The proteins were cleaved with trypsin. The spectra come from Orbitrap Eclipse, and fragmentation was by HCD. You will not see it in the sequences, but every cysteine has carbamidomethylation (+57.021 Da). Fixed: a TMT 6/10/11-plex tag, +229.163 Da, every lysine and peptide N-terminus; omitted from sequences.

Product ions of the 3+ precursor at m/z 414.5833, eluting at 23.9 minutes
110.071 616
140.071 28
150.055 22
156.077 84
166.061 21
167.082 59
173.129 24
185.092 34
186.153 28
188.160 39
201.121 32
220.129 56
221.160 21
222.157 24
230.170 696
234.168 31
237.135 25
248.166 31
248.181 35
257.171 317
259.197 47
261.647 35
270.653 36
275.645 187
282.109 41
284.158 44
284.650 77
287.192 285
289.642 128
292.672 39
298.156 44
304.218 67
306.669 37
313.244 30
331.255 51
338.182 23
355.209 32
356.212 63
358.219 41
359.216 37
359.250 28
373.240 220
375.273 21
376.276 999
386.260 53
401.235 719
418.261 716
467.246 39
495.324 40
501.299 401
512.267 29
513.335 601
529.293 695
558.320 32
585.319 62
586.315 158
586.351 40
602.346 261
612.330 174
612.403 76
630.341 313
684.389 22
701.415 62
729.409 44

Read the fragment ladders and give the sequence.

The precursor, m/z 414.5833 with charge state 3+, has neutral mass 1240.728 Da.

y series, read from the C-terminus, starting from water plus a proton (19.018):
y1 376.276: +357.258 = K(+229.16)
y2 513.335: +137.059 = H
y3 612.403: +99.068 = V
Final y -> MH+: 629.33 = residues not identified by this step

From the N-terminus, the b series, with one proton (1.007) as its origin:
b1 287.192: +286.185 = G with the terminal +229.16
b2 401.235: +114.043 = N
b3 529.293: +128.058 = Q
b4 630.341: +101.048 = T
b5 729.409: +99.068 = V
From the end of the b ladder to the whole peptide (MH+, less water): 494.32 = possibly H + K(+229.16) (order not shown)

The matched peptide is GNQTVHK, calculated mass 1240.729 Da.

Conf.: confident
Fragment matches: y1 (376.276), y2 (513.335), y2++ (257.171), y3 (612.403), b1 (287.192), b2 (401.235), b3 (529.293), b4 (630.341), b5 (729.409), y1-NH3 (359.250), y2-H2O (495.324), b3-NH3 (512.267), b4-H2O (612.330), a1 (259.197), a2 (373.240), a3 (501.299), a4 (602.346), a5 (701.415), VH internal (237.135), TVH internal (338.182), imm(H) (110.071), tag ion (230.170)